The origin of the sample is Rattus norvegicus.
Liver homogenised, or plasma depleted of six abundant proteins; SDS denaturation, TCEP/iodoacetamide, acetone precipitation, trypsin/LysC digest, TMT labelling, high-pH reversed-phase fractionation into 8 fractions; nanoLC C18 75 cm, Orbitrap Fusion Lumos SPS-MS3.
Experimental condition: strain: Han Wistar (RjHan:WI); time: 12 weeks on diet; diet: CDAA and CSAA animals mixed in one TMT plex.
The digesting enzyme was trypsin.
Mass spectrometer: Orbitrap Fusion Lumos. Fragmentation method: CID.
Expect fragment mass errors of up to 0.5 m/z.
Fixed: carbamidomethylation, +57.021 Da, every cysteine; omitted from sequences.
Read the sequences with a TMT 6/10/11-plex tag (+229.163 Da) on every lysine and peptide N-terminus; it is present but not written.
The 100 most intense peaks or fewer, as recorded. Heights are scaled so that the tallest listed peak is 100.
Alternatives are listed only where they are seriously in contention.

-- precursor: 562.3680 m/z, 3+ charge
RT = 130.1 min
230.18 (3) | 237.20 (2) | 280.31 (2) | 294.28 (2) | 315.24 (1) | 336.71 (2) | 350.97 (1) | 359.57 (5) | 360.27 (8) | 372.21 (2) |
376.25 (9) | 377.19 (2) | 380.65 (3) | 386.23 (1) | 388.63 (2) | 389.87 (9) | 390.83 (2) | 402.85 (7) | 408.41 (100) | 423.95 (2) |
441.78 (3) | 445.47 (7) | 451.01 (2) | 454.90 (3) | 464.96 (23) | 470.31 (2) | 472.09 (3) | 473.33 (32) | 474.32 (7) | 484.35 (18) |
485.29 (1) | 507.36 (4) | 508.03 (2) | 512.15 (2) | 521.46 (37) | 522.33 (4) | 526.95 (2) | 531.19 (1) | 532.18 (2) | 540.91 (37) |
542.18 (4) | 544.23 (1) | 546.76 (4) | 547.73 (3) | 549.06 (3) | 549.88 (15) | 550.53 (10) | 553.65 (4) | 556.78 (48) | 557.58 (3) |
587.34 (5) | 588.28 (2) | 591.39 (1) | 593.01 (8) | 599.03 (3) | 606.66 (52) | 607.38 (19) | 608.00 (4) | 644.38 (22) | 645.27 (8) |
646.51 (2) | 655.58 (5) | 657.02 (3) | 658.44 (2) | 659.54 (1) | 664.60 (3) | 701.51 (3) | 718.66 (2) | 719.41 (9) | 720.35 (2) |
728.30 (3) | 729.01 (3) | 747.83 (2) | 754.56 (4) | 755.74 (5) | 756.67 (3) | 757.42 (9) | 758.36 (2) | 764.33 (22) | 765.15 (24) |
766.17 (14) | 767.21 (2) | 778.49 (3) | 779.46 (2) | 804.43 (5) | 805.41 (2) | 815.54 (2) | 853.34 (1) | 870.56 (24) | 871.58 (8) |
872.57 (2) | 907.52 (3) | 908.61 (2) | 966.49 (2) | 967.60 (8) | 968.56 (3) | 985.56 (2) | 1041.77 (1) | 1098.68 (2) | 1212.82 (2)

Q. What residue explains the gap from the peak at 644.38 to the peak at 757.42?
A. The match is leucine or isoleucine (L/I): gap 113.04, residue mass 113.08.

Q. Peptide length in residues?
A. 9 amino acid residues.

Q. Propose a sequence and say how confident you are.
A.
1) KLDLLGNPK [0.99]

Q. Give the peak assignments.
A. 237.20 -> y(2)++, 376.25 -> y(1), 377.19 -> y(1) M+1, 408.41 -> b(3)++, 464.96 -> b(4)++, 473.33 -> y(2), 474.32 -> y(2) M+1, 484.35 -> y(7)-H2O++, 521.46 -> b(5)++, 540.91 -> b(6)-H2O++ or y(8)-H2O++, 549.88 -> y(8)++ or b(6)++, 606.66 -> b(7)++, 644.38 -> y(4), 645.27 -> y(4) M+1, 655.58 -> b(8)++, 757.42 -> y(5), 758.36 -> y(5) M+1, 815.54 -> b(3), 870.56 -> y(6), 871.58 -> y(6) M+1, 967.60 -> y(7)-H2O, 985.56 -> y(7)

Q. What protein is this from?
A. Carboxylesterase 1D (Ces1d, P16303), residues 304 to 312.

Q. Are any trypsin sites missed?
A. The number of missed sites is 1: after K1.